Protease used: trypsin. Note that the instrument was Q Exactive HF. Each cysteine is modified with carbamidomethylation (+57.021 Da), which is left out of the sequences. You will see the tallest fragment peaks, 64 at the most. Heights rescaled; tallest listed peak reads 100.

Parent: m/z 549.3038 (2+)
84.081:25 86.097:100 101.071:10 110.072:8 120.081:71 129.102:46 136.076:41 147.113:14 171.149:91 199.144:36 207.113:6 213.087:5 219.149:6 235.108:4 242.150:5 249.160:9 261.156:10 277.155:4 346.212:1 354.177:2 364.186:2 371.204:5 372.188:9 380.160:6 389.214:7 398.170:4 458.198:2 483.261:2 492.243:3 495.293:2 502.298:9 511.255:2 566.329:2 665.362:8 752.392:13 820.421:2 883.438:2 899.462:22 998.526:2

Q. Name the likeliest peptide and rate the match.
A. VVFSYLQNK 99%

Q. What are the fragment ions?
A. imm. K-NH3 at 84.08; imm. L/I at 86.10; imm. Q at 101.07; imm. F at 120.08; y1-H2O at 129.10; imm. Y at 136.08; y1 at 147.11; a2 at 171.15; b2 at 199.14; internal-FS-CO at 207.11; internal-FS at 235.11; internal-LQ at 242.15; internal-YL-CO at 249.16; y2 at 261.16; internal-YL at 277.16; b3 at 346.21; internal-SYL at 364.19; y3-H2O at 371.20; y3-NH3 at 372.19; internal-FSY-H2O at 380.16; y3 at 389.21; internal-FSY at 398.17; internal-SYLQ at 492.24; y4 at 502.30; internal-FSYL at 511.26; y5 at 665.36; y6 at 752.39; b7-NH3 at 820.42; y7 at 899.46; y8 at 998.53

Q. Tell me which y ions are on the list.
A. y1, y2, y3, y4, y5, y6, y7 and y8.

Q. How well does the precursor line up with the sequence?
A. The m/z calculates to 549.3031, so the error is +1.2 ppm.